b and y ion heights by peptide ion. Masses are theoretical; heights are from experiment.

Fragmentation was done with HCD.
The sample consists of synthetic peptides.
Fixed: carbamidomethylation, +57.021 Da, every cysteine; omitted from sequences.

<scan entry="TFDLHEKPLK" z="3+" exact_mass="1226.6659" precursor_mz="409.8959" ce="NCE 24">
<MZ>147.113 249.123 357.250 364.150 376.227 432.769 485.345 490.282 541.287 563.816 614.387 751.446</MZ>
<int>18 6 6 3 21 18 3 100 2 76 6 4</int>
<ion>"y1" "b2" "y3" "b3" "y6++" "y7++" "y4" "y8++" "b9++" "y9++" "y5" "y6"</ion>
</scan>

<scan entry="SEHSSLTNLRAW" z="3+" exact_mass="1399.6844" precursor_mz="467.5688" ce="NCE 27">
<MZ>205.097 217.082 264.606 273.163 276.134 321.148 330.185 354.141 371.672 380.709 428.693 432.235 441.173 528.205 545.319 563.286 592.812 598.805 641.289 659.362 742.337 760.410 856.380</MZ>
<int>28 4 2 1 4 2 3 7 13 6 1 33 8 21 53 7 1 6 27 100 7 26 7</int>
<ion>"y1" "b2" "b5++" "y4++" "y2" "b6++" "y5++" "b3" "b7++" "y6++" "b8++" "y3" "b4" "b5" "y4" "b10++" "y10++" "b11++" "b6" "y5" "b7" "y6" "b8"</ion>
</scan>

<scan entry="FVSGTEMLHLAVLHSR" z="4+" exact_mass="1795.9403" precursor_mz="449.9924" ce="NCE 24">
<MZ>247.144 256.651 398.245 399.210 466.775 469.591 488.598 517.608 523.317 588.837 611.362 653.358 682.399 703.882 732.393 775.909 795.484 932.542</MZ>
<int>59 16 16 32 32 25 25 100 29 60 15 69 30 65 61 27 19 13</int>
<ion>"b2" "y4++" "y7++" "y3" "y8++" "y12+++" "y13+++" "y14+++" "y9++" "y10++" "y5" "y11++" "y6" "y12++" "y13++" "y14++" "y7" "y8"</ion>
</scan>

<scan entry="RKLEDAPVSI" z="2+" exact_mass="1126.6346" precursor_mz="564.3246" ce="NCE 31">
<MZ>132.102 219.134 357.201 405.727 415.255 455.261 498.777 527.330 642.357 713.394 909.515 996.547</MZ>
<int>32 100 14 79 16 40 24 12 50 91 96 18</int>
<ion>"y1" "y2" "b6++" "b7++" "y4" "b8++" "b9++" "b4" "b5" "b6" "b8" "b9"</ion>
</scan>

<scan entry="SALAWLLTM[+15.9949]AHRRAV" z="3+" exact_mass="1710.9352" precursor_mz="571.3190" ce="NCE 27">
<MZ>118.086 159.076 189.123 272.160 343.198 479.256 529.277 535.798 592.340 685.380 720.898 777.440</MZ>
<int>9 13 4 33 15 10 5 27 51 96 100 48</int>
<ion>"y1" "b2" "y2" "b3" "b4" "y8++" "b5" "y9++" "y10++" "y11++" "y12++" "y13++"</ion>
</scan>

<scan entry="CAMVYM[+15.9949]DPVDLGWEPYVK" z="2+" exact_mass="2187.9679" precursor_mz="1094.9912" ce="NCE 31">
<MZ>147.113 232.075 246.181 363.116 409.245 462.184 506.297 625.247 635.340 821.419 878.441 887.310 991.525 1106.552 1302.673 1417.700 1564.735 1727.799</MZ>
<int>3 47 9 100 3 16 56 4 11 4 19 3 15 10 27 9 3 3</int>
<ion>"y1" "b2" "y2" "b3" "y3" "b4" "y4" "b5" "y5" "y6" "y7" "b7" "y8" "y9" "y11" "y12" "y13" "y14"</ion>
</scan>

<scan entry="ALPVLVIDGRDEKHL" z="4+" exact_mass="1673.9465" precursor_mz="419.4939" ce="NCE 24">
<MZ>132.102 185.128 263.653 269.161 282.181 285.487 361.524 381.250 394.547 397.256 427.728 432.242 465.265 485.241 494.334 497.616 526.298 541.783 591.317 639.856 647.859 697.394 854.448 969.475 1082.559</MZ>
<int>8 19 4 17 3 4 5 8 1 2 30 1 1 43 9 100 1 38 24 1 50 12 1 1 1</int>
<ion>"y1" "b2" "y4++" "y2" "b3" "y7+++" "y9+++" "b4" "y10+++" "y3" "y7++" "y11+++" "y12+++" "y8++" "b5" "y13+++" "y4" "y9++" "y10++" "b12++" "y11++" "y12++" "y7" "y8" "y9"</ion>
</scan>